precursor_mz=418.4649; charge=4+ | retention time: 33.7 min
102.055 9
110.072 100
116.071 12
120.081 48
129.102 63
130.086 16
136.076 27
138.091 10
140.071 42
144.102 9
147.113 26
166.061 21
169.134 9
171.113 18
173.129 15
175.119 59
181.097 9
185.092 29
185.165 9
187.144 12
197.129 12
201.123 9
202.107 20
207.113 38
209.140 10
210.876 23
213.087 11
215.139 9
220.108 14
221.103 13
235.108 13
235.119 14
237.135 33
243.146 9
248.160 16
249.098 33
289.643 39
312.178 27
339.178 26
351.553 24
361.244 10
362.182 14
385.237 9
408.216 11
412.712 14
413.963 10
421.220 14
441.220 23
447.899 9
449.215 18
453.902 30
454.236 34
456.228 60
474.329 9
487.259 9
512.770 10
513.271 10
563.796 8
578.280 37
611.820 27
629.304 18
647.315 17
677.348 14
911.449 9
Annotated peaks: 175.119: y1 +R, 312.178: y2 +H, 441.220: y3 +E, 578.280: y4 +H, 289.643: y4^2, 677.348: y5 +V, 339.178: y5^2, 412.712: y6^2 +F, 911.449: y7 +S, 456.228: y7^2, 512.770: y8^2 +L, 611.820: y10^2 +PT, 408.216: y10^3, 213.087: b2 +(pyro)-QT, 449.215: b4 +VH, 647.315: b6 +PT, 629.304: b6-18, 185.092: a2, 421.220: a4, 413.963: prec-18^4, 173.129: internal-TV-28, 187.144: internal-TL-28, 197.129: internal-TL-18, 201.123: internal-TV, 207.113: internal-SF-28, 209.140: internal-VH-28, 215.139: internal-TL, 235.108: internal-SF, 235.119: internal-HP, 237.135: internal-VH, 102.055: imm E, 110.072: imm H, 120.081: imm F, 513.271: y8^2 isotope
Potential peptides:
  (pyro)-QTVHPTLSFVHEHR | 99%
Molecular formula: C75H111N23O21; Precursor error: -1.2 ppm; Share of listed intensity explained: 59%; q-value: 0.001; Species: Bacillus subtilis; Order not fixed by the main ion series: Q1-T2, V3-H4, P5-T6

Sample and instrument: Biological source: Bacillus subtilis subsp. subtilis str. 168. Experimental condition: strain: 168; material: cell debris (insoluble fraction); treatment: in-cell crosslinking with DSSO; fraction: SCX 13. Enzymatic digestion was performed using trypsin. The instrument in this experiment was Q Exactive HF.